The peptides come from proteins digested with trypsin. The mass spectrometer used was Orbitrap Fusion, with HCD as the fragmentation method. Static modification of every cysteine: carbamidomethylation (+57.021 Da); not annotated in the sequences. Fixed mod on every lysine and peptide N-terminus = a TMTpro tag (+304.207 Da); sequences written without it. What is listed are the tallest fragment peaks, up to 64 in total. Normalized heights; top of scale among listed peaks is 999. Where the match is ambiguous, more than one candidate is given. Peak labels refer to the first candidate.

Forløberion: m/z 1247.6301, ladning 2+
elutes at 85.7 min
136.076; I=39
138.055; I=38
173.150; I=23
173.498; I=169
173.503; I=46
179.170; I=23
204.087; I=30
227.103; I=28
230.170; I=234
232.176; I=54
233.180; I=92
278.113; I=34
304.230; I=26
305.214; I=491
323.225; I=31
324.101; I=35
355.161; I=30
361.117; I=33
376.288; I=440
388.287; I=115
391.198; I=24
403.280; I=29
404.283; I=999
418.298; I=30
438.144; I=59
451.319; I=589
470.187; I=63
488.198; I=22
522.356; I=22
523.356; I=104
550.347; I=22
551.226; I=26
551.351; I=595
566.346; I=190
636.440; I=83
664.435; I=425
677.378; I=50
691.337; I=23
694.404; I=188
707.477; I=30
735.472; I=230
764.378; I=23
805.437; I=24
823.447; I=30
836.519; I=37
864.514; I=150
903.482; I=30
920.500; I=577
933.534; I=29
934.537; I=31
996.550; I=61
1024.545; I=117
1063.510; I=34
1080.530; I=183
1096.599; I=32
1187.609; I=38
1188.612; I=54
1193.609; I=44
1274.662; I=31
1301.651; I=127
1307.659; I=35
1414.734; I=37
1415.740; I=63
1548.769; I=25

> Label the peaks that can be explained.
451.319 [y1 +K] | 566.346 [y2 +D] | 694.404 [y3 +Q] | 823.447 [y4 +E] | 920.500 [y5 +P] | 1080.530 [y6 +C] | 1193.609 [y7 +L] | 1307.659 [y8 +N] | 404.283 [b1 +V] | 551.351 [b2 +F] | 664.435 [b3 +L] | 735.472 [b4 +A] | 864.514 [b5 +E] | 1024.545 [b6 +C] | 1187.609 [b7 +Y] | 1301.651 [b8 +N] | 1414.734 [b9 +L] | 677.378 [y3-NH3] | 805.437 [y4-H2O] | 903.482 [y5-NH3] | 1063.510 [y6-NH3] | 376.288 [a1] | 523.356 [a2] | 636.440 [a3] | 707.477 [a4] | 836.519 [a5] | 996.550 [a6] | 227.103 [internal PE] | 278.113 [internal YN] | 324.101 [internal CY] | 355.161 [internal PEQ] | 361.117 [internal AEC] | 391.198 [internal YNL] | 438.144 [internal CYN] | 470.187 [internal PEQD] | 551.226 [internal CYNL] | 136.076 [Y immonium] | 305.214 [whole tag] | 1188.612 [b7 isotope] | 1415.740 [b9 isotope]

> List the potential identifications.
1) VFLAECYNLCPEQDK (prob. 99%)

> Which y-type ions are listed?
y1, y2, y3, y4, y5, y6, y7 and y8.

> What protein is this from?
BDNF/NT-3 growth factors receptor (Ntrk2, Q63604), residues 551 to 565; it is shared, with other genes numbering 1.

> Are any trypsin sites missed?
It has none.